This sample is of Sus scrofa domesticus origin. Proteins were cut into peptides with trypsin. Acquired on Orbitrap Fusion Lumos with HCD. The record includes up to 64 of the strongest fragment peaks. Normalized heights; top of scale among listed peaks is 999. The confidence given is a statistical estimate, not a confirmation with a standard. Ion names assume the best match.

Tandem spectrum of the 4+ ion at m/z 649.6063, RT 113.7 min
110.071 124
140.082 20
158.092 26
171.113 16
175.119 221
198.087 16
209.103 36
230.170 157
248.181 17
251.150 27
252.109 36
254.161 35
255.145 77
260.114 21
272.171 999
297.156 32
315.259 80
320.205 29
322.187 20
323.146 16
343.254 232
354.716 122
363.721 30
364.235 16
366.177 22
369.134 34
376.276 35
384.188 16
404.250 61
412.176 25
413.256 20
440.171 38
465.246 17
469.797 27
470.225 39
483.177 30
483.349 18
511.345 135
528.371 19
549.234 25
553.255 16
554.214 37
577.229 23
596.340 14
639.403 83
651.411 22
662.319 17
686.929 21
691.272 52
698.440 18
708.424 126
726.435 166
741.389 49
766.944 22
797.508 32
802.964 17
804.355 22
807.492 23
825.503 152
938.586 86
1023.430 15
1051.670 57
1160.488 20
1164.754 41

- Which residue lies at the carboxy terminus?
  R, that is, arginine.

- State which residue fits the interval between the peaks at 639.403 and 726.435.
  The observed gap, 87.032, agrees with the residue mass of serine (S), 87.032.

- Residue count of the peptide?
  22 residues long.

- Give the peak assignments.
  y1+ +R: 175.12
y2+ +P: 272.17
y7+: 741.39
b1+ +(+229.16)-I: 343.25
b3+ +PA: 511.35
b4+ +Q: 639.40
b5+ +S: 726.44
b6+ +V: 825.50
b7+ +I: 938.59
b8+ +L: 1051.67
b9+ +L: 1164.75
b10++ +H: 651.41
b11++ +A: 686.93
b12++ +C(+57.02): 766.94
y1-NH3+: 158.09
y2-H2O+: 254.16
y2-NH3+: 255.15
b5-H2O+: 708.42
b6-H2O+: 807.49
a1+: 315.26
a3+: 483.35
a5+: 698.44
a6+: 797.51
int. HA: 209.10
int. LH: 251.15
int. HN: 252.11
int. PAQ: 297.16
int. LHA: 322.19
int. AHN: 323.15
int. LLH: 364.24
int. HAC(+57.02): 369.13
int. PAQS: 384.19
int. HAC(+57.02)A: 440.17
int. PTGVD: 470.23
int. C(+57.02)AHN: 483.18
int. PAQSVI: 596.34
H immonium: 110.07
cleaved tag: 230.17

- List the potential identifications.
  (+229.16)-IPAQSVILLHAC(+57.02)AHNPTGVDPR - confident, 99%

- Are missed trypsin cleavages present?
  Count: 0.

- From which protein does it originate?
  Aspartate aminotransferase, mitochondrial (GOT2, P00506), residues 201 to 222 (other genes whose proteins hold it: 2).

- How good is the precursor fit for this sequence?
  Theoretical m/z 649.6061; mass error +0.3 ppm.